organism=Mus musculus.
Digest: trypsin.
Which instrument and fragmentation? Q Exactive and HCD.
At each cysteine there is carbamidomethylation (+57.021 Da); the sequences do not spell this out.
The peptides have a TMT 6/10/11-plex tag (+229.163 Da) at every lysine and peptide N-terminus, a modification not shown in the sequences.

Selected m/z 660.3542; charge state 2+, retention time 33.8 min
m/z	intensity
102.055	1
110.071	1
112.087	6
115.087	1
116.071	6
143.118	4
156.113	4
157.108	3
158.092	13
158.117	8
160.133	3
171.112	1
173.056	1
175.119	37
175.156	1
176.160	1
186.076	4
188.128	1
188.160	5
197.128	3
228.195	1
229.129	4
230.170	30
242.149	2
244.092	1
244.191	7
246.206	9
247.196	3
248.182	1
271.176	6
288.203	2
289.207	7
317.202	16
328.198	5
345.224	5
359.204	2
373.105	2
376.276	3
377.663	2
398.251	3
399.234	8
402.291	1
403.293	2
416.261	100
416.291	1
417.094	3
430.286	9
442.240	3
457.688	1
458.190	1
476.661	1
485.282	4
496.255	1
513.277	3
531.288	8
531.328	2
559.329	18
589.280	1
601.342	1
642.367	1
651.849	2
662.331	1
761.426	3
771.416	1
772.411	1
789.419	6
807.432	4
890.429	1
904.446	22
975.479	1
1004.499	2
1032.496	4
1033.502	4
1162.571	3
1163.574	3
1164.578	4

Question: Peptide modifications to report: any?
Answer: Yes. To report: deamidation on N6.

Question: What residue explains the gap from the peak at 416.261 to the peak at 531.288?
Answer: Between the peaks lies a gap of 115.027, matching asparagine (N) with deamidation, for which the residue mass is 115.027.

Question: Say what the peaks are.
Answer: {"y1 +R": 175.119, "y2 +L": 288.203, "y3 +G": 345.224, "y4 +A": 416.261, "y5 +N[Deamidated]": 531.288, "y8 +ETE": 890.429, "b1 +S": 317.202, "b2 +L": 430.286, "b3 +E": 559.329, "b5 +TE": 789.419, "b6 +N[Deamidated]": 904.446, "b7 +A": 975.479, "b8 +G": 1032.496, "y1-H2O": 157.108, "y1-NH3": 158.092, "y2-NH3": 271.176, "y3-NH3": 328.198, "y4-H2O": 398.251, "y4-NH3": 399.234, "b4-H2O": 642.367, "b5-H2O": 771.416, "a1": 289.207, "a2": 402.291, "a3": 531.328, "a5": 761.426, "GL-CO internal": 143.118, "GL internal": 171.112, "AGL internal": 242.149, "N[Deamidated]AG internal": 244.092, "immonium E": 102.055, "immonium R-NH3": 112.087, "intact tag": 230.170, "b8 13C": 1033.502}

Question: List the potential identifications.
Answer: SLETEN[Deamidated]AGLR - 99%

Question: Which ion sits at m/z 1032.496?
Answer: The identity of the m/z 1032.496 peak is b8: the first 8 residues (SLETENAG), charge 1+.

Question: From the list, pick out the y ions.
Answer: y1, y2, y3, y4, y5 and y8.

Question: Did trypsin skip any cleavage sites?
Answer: Missed cleavages: none.